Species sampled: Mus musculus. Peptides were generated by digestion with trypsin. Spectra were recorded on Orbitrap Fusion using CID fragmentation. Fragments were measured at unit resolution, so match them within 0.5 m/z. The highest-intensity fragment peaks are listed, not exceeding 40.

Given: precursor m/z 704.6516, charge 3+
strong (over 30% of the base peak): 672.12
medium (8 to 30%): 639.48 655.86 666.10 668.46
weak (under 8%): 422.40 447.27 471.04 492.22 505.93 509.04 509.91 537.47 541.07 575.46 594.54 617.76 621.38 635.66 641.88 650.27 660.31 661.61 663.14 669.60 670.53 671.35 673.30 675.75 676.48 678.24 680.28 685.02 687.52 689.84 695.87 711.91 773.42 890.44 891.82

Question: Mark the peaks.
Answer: y2 +AK[+229.1629] 447.27 | y4 +GA 575.46 | y6 +TP 773.42 | b5-H3PO4^2 422.40 | b6-H3PO4^2 505.93 | b8-H3PO4^2 621.38 | precursor-H3PO4^3 672.12

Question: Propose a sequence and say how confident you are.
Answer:
1. [+229.1629]-LC[+57.0215]S[+79.9663]RDS[+79.9663]AC[+57.0215]TPGAAK[+229.1629] 95%

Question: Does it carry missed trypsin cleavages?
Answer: 1; cleavage was missed after R4.

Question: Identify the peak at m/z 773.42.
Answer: You are looking at y6 at m/z 773.42, which corresponds to the last 6 residues (TPGAAK), charge 1+.

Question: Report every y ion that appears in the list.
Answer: y2, y4 and y6.